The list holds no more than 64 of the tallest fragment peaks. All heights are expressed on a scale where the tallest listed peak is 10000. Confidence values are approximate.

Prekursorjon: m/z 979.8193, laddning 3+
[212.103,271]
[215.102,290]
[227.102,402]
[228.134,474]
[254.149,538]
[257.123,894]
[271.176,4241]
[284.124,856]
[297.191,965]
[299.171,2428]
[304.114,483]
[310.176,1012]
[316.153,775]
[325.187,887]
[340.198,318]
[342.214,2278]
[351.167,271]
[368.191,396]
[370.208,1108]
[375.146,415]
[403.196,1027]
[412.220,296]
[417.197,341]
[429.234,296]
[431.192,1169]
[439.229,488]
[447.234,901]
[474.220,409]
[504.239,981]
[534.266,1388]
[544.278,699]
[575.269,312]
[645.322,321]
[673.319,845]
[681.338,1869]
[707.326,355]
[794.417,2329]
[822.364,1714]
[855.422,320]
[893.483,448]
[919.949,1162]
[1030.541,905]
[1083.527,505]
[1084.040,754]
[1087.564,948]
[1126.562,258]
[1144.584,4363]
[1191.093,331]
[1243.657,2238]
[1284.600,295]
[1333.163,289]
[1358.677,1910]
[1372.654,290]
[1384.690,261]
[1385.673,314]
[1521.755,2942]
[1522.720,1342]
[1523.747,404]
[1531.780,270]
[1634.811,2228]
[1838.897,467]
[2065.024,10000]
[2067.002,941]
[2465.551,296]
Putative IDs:
1. AGGLASTDVTPEGFLYDVGGHVIFSHYK	99%
Mods: none
Chemical formula: C135H197N33O41
Precursor mass error: +0.5 ppm
Share of listed intensity explained: 76%
Bonds covered: 19 of 27
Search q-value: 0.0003
Protein: Amine oxidase domain-containing protein (BJF96_g5050, A0A2J8ECS8)
Order not shown by the fragments: A1-L4, S6-D8, P11-E12, G13-F14, Y27-K28
Fragment matches: 310.176 is y2 | 447.234 is y3 | 534.266 is y4 | 681.338 is y5 | 794.417 is y6 | 893.483 is y7 | 1030.541 is y8 | 1087.564 is y9 | 544.278 is y9^2+ | 1144.584 is y10 | 1243.657 is y11 | 1358.677 is y12 | 1521.755 is y13 | 1634.811 is y14 | 1838.897 is y16 | 919.949 is y16^2+ | 2065.024 is y18 | 1083.527 is y19^2+ | 1284.600 is y23^2+ | 299.171 is b4 | 370.208 is b5 | 673.319 is b8 | 1126.562 is y10-H2O | 439.229 is b6-H2O | 855.422 is b10-H2O | 271.176 is a4 | 342.214 is a5 | 645.322 is a8 | 215.102 is int. DV | 227.102 is int. PE | 228.134 is int. GGL | 284.124 is int. PEG | 304.114 is int. STD | 417.197 is int. TDVT | 431.192 is int. PEGF

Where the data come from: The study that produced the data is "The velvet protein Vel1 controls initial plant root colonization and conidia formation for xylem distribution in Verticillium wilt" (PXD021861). The sample was taken from Verticillium dahliae JR2. Sample conditions: strain: JR2; material: mycelium; medium: potato dextrose medium; time: 72 h growth; extract: GFP-Trap affinity pull-down. Digestion: trypsin. Instrument: Q Exactive HF. The software merged each recognised isotope cluster into one peak at charge 1.